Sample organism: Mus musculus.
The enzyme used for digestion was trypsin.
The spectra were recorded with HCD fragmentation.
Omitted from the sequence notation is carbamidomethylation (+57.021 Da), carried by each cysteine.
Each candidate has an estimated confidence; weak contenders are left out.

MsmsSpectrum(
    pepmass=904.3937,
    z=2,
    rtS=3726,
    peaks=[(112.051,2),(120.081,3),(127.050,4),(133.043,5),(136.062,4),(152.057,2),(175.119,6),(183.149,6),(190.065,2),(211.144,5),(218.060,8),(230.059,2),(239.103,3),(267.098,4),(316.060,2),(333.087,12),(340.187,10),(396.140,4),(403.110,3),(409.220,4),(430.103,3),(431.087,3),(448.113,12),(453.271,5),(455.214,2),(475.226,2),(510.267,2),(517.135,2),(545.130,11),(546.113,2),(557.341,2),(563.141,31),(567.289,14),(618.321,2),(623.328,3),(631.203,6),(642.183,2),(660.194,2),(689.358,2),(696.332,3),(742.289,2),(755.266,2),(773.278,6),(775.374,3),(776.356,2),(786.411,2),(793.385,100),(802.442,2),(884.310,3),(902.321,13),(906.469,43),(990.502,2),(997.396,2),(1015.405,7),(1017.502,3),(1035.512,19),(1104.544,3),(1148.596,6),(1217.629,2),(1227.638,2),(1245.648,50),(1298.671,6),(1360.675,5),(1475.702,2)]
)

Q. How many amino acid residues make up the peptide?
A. 16 amino acid residues.

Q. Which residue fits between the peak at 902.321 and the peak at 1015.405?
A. The two peaks differ by 113.084; this matches leucine or isoleucine (L/I), residue mass 113.084.

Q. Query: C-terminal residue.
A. R = arginine.

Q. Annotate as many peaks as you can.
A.
ion	m/z
y1	175.119
y3	409.220
y4	510.267
y5	567.289
y6	696.332
y7	793.385
y8	906.469
y9	1035.512
y10	1148.596
y11	1245.648
y11(2+)	623.328
y12	1360.675
y13	1475.702
b2	218.060
b3	333.087
b4	448.113
b5	563.141
b6	660.194
b7	773.278
b8	902.321
b9	1015.405
y7-H2O	775.374
y7-NH3	776.356
y9-H2O	1017.502
y11-H2O	1227.638
b4-H2O	430.103
b5-H2O	545.130
b6-H2O	642.183
b7-H2O	755.266
b8-H2O	884.310
b9-H2O	997.396
a1	133.043
a2	190.065
int(PL-CO)	183.149
int(PL)	211.144
int(PLE)	340.187
int(GDDD)	403.110
int(PLEL)	453.271
int(DPLE)	455.214
Imm-F	120.081

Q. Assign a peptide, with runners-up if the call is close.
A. CGDDDPLELPEGTSFR
Confidence in the match: 99%

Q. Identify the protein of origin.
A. Purine-rich element-binding protein gamma (Purg, Q8R4E6), residues 256 to 271.

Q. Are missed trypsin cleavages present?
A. Count: 0.